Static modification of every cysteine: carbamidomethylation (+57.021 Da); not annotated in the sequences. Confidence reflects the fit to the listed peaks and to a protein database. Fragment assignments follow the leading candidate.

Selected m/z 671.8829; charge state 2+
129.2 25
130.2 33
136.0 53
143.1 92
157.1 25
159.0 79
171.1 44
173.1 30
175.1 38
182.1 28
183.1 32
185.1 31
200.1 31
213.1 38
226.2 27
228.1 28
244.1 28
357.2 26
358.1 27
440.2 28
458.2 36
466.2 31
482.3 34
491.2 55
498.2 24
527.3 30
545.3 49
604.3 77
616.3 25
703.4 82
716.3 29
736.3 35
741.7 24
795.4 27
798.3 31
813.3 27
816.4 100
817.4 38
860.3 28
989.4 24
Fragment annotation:
- 491.2: y(4)
- 604.3: y(5) +L
- 703.4: y(6) +V
- 816.4: y(7) +I
- 171.1: b(2) +GI
- 527.3: b(5) +ENI
- 358.1: y(3)-H2O
- 143.1: a(2)
- 817.4: y(7) isotope
Call: GIENIIVLDQTK (0.90)
Elemental formula: C59H103N15O20
Precursor mass error: +0.6 ppm
Explained intensity: 35%
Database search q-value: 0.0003
Protein: Monooxygenase, FAD-binding (Tery_3680, Q10YD3)
Protein positions: 42-53
Precursor neutral mass: 1341.751 Da
Stretches of unproven order: G1-I2, E3-I5, D9-K12

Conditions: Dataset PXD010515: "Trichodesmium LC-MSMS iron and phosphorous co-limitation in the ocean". Sample from Trichodesmium erythraeum IMS101. Proteolytic enzyme: trypsin. The experiment used Orbitrap Fusion as its mass spectrometer. Expect fragment mass errors of up to 0.5 m/z.